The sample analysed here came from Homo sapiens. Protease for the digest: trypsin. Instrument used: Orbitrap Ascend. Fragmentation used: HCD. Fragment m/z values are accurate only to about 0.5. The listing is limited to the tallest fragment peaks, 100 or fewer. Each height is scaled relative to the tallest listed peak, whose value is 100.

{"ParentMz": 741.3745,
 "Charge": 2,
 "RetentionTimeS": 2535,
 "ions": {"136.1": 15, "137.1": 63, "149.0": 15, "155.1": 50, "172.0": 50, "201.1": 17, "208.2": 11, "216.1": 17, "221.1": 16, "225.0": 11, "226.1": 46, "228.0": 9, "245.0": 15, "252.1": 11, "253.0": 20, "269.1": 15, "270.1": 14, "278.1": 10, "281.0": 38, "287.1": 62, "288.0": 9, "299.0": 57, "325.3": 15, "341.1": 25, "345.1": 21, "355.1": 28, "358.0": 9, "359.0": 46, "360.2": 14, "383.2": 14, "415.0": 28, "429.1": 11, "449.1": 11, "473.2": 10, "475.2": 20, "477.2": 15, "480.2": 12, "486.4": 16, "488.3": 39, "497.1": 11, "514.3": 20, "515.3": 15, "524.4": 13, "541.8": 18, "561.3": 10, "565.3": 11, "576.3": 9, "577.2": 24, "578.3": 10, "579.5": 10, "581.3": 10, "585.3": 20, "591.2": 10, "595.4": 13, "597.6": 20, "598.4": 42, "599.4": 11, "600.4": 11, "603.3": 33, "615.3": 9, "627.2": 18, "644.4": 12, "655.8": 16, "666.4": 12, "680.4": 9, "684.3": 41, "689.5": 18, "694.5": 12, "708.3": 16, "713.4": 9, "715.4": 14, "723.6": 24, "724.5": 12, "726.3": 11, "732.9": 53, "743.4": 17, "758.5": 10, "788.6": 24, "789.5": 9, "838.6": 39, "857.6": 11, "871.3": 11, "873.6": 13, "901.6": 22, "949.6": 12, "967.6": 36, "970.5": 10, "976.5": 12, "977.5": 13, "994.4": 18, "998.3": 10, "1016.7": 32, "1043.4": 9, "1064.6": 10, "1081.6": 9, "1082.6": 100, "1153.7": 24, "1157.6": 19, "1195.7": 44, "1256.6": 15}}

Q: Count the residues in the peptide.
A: It has 13 residues.

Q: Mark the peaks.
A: 136.1 -> imm. Y | 137.1 -> y(1)-H2O+ | 155.1 -> y(1)+ or b(2)-NH3+ | 172.0 -> b(2)+ | 208.2 -> y(2)-H2O+ | 226.1 -> y(2)+ | 269.1 -> b(3)-H2O+ | 287.1 -> b(3)+ | 325.3 -> y(3)+ | 383.2 -> b(4)-NH3+ | 488.3 -> y(4)+ | 497.1 -> b(5)-H2O+ | 541.8 -> y(9)++ | 585.3 -> y(5)-H2O+ | 598.4 -> y(10)++ | 603.3 -> y(5)+ | 627.2 -> b(6)-NH3+ | 684.3 -> y(12)++ | 726.3 -> b(7)-NH3+ | 732.9 -> precursor-H2O++ | 838.6 -> y(7)+ | 967.6 -> y(8)+ | 976.5 -> b(9)-H2O+ | 977.5 -> b(9)-NH3+ | 994.4 -> b(9)+ | 1064.6 -> y(9)-H2O+ | 1082.6 -> y(9)+ | 1195.7 -> y(10)+ | 1256.6 -> b(11)+

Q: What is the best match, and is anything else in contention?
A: NGDLDEVK[+8.0142]DYVAK[+8.0142]
Reliability: confident, 99%